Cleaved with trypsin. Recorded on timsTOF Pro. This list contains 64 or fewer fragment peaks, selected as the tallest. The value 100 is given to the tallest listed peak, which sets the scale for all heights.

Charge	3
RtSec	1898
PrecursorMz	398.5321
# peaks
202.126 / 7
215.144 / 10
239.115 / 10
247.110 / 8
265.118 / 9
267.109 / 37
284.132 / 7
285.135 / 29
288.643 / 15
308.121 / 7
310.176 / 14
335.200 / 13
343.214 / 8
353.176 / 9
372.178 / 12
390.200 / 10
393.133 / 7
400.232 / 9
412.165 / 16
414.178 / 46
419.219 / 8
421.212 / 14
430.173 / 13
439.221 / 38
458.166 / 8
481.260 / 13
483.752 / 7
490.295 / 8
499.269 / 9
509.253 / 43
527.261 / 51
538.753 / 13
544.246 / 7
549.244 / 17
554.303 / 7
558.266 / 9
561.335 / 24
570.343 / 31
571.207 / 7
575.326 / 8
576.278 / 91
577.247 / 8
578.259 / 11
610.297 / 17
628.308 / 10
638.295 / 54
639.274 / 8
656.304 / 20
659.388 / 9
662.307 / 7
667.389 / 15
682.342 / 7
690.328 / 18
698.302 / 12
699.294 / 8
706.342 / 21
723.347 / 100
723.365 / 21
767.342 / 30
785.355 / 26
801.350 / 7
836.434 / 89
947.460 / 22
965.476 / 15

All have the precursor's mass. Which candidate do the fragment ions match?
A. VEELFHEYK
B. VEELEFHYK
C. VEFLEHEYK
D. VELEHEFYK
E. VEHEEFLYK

Option A: VEELFHEYK. Matches (b and y ions) = 7 for A, 4 for B, 5 for C, 3 for D and 2 for E.

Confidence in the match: 99%
Fragment annotation:
ion	m/z
y4++	288.643
y2	310.176
y5-H2O++	353.176
int. EEL	372.178
int. ELF	390.200
int. HEY-H2O	412.165
int. FHE	414.178
y3-H2O	421.212
int. HEY	430.173
y3	439.221
int. ELFH	527.261
y8-H2O++	538.753
y4-H2O	558.266
y4	576.278
y5	723.347
y6	836.434
y7-H2O	947.460
y7	965.476